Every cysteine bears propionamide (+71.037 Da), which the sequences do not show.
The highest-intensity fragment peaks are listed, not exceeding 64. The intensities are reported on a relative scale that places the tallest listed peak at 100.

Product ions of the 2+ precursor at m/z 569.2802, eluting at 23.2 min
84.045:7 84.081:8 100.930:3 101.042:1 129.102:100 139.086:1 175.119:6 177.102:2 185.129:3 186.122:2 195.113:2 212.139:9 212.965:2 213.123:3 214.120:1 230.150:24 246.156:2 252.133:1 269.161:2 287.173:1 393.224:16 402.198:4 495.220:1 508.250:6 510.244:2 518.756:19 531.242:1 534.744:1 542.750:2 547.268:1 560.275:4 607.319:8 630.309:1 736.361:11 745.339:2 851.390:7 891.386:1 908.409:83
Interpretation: TKGDEVDFAR
Probability correct: 99%
PTMs: none
Chemical formula: C48H76N14O18
Mass error: -0.3 ppm
Backbone bonds with an ion: 9 of 9
Taxon: Bos taurus
Ion assignments: y8 (908.409); b2 (230.150); y9^2+ (518.756); y3 (393.224); y6 (736.361); b2-18 (212.139); K-17 immonium (84.081); y5 (607.319); E-18 immonium (84.045); y7 (851.390); y4 (508.250); y1 (175.119); precursor-18^2+ (560.275); b4 (402.198); b2-17 (213.123); y9-17^2+ (510.244); b7 (745.339); b3-18 (269.161); y2 (246.156); internal KG (186.122); y8-17 (891.386); b6 (630.309); b5 (531.242); b3 (287.173)

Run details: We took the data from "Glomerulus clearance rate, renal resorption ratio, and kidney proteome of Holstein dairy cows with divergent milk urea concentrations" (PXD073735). This one is from Bos taurus. Digestion enzyme: trypsin. Acquisition instrument: Q Exactive HF.